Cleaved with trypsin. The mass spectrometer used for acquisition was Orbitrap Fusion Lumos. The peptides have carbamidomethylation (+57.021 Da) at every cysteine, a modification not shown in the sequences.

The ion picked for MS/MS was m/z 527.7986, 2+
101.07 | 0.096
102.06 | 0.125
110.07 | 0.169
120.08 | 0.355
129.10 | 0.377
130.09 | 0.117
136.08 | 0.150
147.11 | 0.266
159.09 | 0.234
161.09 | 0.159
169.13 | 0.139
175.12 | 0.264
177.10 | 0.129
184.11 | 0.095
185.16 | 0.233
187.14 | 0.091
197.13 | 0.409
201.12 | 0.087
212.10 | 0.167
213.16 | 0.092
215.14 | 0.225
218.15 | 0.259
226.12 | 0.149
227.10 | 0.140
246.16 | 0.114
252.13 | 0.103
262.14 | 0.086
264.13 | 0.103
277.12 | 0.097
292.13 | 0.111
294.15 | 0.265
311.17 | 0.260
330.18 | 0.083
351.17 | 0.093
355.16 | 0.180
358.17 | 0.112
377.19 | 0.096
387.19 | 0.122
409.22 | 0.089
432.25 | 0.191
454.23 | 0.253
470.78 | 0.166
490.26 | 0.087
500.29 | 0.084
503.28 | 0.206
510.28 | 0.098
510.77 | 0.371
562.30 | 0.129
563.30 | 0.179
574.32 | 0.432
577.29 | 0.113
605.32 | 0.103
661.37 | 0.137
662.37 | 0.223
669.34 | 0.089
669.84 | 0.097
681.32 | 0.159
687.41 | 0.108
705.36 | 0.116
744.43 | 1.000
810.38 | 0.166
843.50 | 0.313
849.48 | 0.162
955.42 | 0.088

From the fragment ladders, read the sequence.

Precursor m/z 527.7986 at 2+ works out to 1053.583 Da neutral mass.

In the y series, reading runs from the C-terminus and begins at water plus a proton (19.018):
y1 147.11: +128.09 = K
y2 262.14: +115.03 = D
y4 432.25: +170.11 = a gap that could be A + V, or G + L/I
y5 503.28: +71.03 = A
y6 574.32: +71.04 = A
y7 687.41: +113.09 = L/I
y8 744.43: +57.02 = G
y9 843.50: +99.07 = V
Gap from the last y ion to MH+: 211.09 = a gap that could be N + P

b series (read from the N-terminus; start 1.007, a proton):
b2 212.10: +211.09 = a gap that could be N + P
b3 311.17: +99.07 = V

Sequence with mass gaps: <211.09>VGLAA<170.11>DK. Each L may be isoleucine.

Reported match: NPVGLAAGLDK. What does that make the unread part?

211.09 Da is NP, whose residues add up to 211.096.
170.11 Da is GL, whose residues add up to 170.106.
Its calculated mass is 1053.582 Da, and the precursor gives 1053.583.

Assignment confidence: 99%
Marked peaks:
y1+ +K	147.11
y2+ +D	262.14
y4+ +GL	432.25
y5+ +A	503.28
y6+ +A	574.32
y7+ +L	687.41
y8+ +G	744.43
y9+ +V	843.50
y10++ +P	470.78
b2+ +NP	212.10
b3+ +V	311.17
y1-H2O+	129.10
y1-NH3+	130.09
b3-NH3+	294.15
b4-NH3+	351.17
b8-H2O+	662.37
a2+	184.11